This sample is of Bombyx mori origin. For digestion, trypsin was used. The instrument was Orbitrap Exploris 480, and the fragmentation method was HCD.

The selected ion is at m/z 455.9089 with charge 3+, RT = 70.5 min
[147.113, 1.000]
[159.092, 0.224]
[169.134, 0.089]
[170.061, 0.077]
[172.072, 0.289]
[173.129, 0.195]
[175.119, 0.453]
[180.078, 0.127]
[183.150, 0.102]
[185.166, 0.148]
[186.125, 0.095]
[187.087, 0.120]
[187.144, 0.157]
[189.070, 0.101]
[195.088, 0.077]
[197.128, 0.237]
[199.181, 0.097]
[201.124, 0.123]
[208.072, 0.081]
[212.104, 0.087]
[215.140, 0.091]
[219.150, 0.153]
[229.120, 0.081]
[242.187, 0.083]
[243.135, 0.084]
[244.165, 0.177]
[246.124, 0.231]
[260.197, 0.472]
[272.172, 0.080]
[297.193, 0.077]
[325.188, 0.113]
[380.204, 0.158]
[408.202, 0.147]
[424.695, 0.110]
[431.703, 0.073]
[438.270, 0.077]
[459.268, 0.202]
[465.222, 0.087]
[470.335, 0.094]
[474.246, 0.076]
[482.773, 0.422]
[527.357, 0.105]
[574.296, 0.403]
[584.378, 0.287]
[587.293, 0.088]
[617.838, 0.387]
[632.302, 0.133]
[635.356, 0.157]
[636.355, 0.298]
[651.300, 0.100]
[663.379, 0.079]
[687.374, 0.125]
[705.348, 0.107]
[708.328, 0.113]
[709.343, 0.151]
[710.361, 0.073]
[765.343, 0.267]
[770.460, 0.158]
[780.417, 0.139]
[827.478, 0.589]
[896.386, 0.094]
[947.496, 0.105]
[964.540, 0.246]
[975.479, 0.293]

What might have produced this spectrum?
MGNVHGWGGPLLK, probability 0.99

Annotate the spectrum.
y1: 147.113
W immonium: 159.092
y3++: 187.144
b2: 189.070
int. GGP: 212.104
y2-H2O: 242.187
y2: 260.197
int. GGPL: 325.188
int. GNVH: 408.202
y4: 470.335
y9++: 482.773
y5: 527.357
y6: 584.378
y12++: 617.838
y7: 770.460
y8: 827.478
b9: 896.386
y9: 964.540

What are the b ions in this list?
b2 and b9.

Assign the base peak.
m/z: 147.113 | Ion: y1 | Description: the last residue (K), charge 1+